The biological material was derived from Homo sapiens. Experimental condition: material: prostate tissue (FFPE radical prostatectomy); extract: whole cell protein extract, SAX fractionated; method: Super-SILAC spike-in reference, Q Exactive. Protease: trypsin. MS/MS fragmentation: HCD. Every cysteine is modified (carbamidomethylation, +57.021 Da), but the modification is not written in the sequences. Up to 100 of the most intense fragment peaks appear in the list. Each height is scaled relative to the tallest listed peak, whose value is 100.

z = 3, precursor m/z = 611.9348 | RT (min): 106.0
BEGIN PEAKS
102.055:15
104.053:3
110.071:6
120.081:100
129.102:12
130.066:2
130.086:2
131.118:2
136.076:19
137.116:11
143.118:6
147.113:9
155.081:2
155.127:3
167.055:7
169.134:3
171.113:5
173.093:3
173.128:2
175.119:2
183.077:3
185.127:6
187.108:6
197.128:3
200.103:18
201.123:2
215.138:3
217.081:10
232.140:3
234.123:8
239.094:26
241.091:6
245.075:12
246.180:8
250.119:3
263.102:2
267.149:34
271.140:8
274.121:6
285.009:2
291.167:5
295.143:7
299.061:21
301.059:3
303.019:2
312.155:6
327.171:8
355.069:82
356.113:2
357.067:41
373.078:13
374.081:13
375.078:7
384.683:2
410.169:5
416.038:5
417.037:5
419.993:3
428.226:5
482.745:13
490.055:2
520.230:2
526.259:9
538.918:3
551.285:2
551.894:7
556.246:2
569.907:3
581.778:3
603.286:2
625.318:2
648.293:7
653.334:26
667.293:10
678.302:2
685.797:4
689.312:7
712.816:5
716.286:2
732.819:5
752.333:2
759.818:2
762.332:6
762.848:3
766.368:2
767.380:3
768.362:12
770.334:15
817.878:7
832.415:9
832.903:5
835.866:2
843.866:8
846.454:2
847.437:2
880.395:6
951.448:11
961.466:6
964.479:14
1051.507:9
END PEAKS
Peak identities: 147.113 is y1 +K, 291.167 is y3 +GS, 428.226 is y4 +H, 653.334 is y6 +PQ, 327.171 is y6++, 768.362 is y7 +D, 384.683 is y7++, 964.479 is y9 +PV, 482.745 is y9++, 1051.507 is y10 +S, 526.259 is y10++, 648.293 is y12++ +N(+0.98)E, 712.816 is y13++ +E, 770.334 is y14++ +D, 843.866 is y15++ +F, 295.143 is b2 +FF, 410.169 is b3 +D, 129.102 is y1-H2O, 130.086 is y1-NH3, 581.778 is y11-H2O++, 267.149 is a2, 312.155 is internal-PVD, 102.055 is E immonium, 110.071 is H immonium, 120.081 is F immonium
Shortlist:
1) FFDEN(+0.98)ESPVDPQHGSK: 0.99
Precursor mass error: -1.5 ppm
Explained intensity: 39%
Protein match: Protein GOLM2 (GOLM2, Q6P4E1)
Location: 360-375
Order not fixed by the main ion series: N5-E6, P8-V9, P11-Q12, G14-S15